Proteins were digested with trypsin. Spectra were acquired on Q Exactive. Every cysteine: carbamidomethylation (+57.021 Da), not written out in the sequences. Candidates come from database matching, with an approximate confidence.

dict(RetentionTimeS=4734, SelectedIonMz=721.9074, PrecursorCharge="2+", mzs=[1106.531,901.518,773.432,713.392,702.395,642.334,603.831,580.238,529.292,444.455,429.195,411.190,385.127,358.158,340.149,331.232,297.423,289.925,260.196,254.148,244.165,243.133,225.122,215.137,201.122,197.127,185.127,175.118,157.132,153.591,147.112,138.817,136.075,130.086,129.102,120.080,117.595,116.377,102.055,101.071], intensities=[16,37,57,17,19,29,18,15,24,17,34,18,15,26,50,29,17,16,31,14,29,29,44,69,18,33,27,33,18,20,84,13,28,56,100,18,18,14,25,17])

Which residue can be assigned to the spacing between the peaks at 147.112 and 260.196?
Difference 113.084, in line with leucine or isoleucine (L/I) (residue mass 113.084).

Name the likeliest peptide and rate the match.
1. ELDALKAELEALK: very high, 99%

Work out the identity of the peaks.
102.055: a1 | 129.102: y1-H2O | 130.086: y1-NH3 | 147.112: y1 | 157.132: int AL-CO | 185.127: int AL | 215.137: a2 | 225.122: b2-H2O | 243.133: b2 | 260.196: y2 | 331.232: y3 | 340.149: b3-H2O | 358.158: b3 | 411.190: b4-H2O | 429.195: b4 | 702.395: y6 | 713.392: parent-NH3^2 | 773.432: y7 | 901.518: y8

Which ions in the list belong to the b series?
b2, b3 and b4.

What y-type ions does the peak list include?
y1, y2, y3, y6, y7 and y8.

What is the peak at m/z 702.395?
The ion observed at m/z 702.395 is y6. It represents the last 6 residues (ELEALK), charge 1+.